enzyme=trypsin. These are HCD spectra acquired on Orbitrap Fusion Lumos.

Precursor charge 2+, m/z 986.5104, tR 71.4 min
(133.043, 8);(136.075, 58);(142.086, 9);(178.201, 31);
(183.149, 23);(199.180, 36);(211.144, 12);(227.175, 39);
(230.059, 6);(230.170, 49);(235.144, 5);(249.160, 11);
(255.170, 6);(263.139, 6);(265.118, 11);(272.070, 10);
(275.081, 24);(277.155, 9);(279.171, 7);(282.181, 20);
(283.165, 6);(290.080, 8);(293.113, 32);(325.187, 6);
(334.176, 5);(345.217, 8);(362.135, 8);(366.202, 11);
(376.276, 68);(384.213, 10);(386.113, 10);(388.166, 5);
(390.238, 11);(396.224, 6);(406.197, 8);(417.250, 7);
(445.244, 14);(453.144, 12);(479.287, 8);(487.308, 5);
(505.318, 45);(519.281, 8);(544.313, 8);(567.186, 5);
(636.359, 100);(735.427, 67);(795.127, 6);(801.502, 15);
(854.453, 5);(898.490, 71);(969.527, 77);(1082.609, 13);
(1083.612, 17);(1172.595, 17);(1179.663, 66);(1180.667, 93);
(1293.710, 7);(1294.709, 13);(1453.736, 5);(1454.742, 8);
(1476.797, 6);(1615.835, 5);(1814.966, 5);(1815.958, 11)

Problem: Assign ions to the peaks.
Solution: 376.28 = y1, 505.32 = y2, 636.36 = y3, 735.43 = y4, 898.49 = y5, 969.53 = y6, 1082.61 = y7, 1179.66 = y8, 1293.71 = y9, 1453.74 = y10, 227.18 = b2, 390.24 = b3, 519.28 = b4, 487.31 = y2-H2O, 199.18 = a2, 183.15 = int. PI-CO, 211.14 = int. PI, 235.14 = int. YV-CO, 249.16 = int. LY-CO, 263.14 = int. YV, 265.12 = int. YE-CO, 272.07 = int. EC(cam)-H2O, 275.08 = int. C(cam)N, 277.16 = int. LY, 282.18 = int. PIA, 290.08 = int. EC(cam), 293.11 = int. YE, 325.19 = int. NPI, 334.18 = int. AYV, 396.22 = int. NPIA, 406.20 = int. LYE, 445.24 = int. PIAY, 453.14 = int. YEC(cam), 544.31 = int. PIAYV, 567.19 = int. YEC(cam)N, 133.04 = Imm-C(cam), 136.08 = Imm-Y, 230.17 = whole tag, 1083.61 = y7 M+1, 1180.67 = y8 M+1, 1454.74 = y10 M+1

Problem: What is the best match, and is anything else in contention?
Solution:
  LLYEC(cam)NPIAYVMEK(tmt) (confidence 99%)

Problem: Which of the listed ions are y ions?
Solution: y1, y2, y3, y4, y5, y6, y7, y8, y9 and y10.

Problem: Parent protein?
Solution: Fructose-1,6-bisphosphatase 1 (Fbp1, Q9QXD6), residues 278 to 291 (shared; other genes: 1).

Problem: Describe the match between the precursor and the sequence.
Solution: We calculate m/z 986.5097, so the error is +0.7 ppm.

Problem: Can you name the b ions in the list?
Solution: b2, b3 and b4.